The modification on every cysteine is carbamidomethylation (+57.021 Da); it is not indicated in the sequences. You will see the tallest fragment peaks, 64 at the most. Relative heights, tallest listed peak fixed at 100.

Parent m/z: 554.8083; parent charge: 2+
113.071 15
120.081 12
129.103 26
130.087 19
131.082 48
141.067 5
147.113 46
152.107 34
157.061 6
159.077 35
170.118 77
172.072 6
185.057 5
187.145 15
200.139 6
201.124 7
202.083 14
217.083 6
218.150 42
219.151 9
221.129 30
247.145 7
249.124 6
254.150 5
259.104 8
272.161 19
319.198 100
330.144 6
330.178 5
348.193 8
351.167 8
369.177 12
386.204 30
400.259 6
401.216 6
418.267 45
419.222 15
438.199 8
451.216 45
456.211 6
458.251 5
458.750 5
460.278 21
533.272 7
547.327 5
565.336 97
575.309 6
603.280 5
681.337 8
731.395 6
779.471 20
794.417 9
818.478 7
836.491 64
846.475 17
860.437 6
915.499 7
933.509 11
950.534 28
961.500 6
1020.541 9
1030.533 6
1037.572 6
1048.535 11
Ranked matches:
* ASNGK(hib)FVTAK (90%)
Modifications: hydroxyisobutyrylation on K5; Error: +8.7 ppm; Intensity explained: 64%; Bonds covered: 9 of 9; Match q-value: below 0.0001; Protein match: Fascin (Fscn1, Q61553); Residues: 349-358; Protein's organism: Mus musculus; Neutral mass: 1107.602 Da; Order taken from the database: none
Fragment assignments:
mz,ion
147.113,y1
218.150,y2
319.198,y3
418.267,y4
565.336,y5
779.471,y6
836.491,y7
950.534,y8
1037.572,y9
159.077,b2
330.144,b4
129.103,y1-H2O
130.087,y1-NH3
200.139,y2-H2O
201.124,y2-NH3
400.259,y4-H2O
547.327,y5-H2O
818.478,y7-H2O
933.509,y8-NH3
1020.541,y9-NH3
141.067,b2-H2O
131.082,a2
172.072,NG internal
202.083,SN internal
219.151,FV-CO internal
247.145,FV internal
259.104,SNG internal
272.161,GK(hib) internal
348.193,FVT internal
386.204,NGK(hib) internal
533.272,NGK(hib)F internal
120.081,imm F

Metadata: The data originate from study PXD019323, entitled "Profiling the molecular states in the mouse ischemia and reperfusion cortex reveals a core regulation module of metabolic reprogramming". The material is from Mus musculus. Enzyme: trypsin. Peptides were fragmented with HCD and the spectra were recorded on Q Exactive Plus.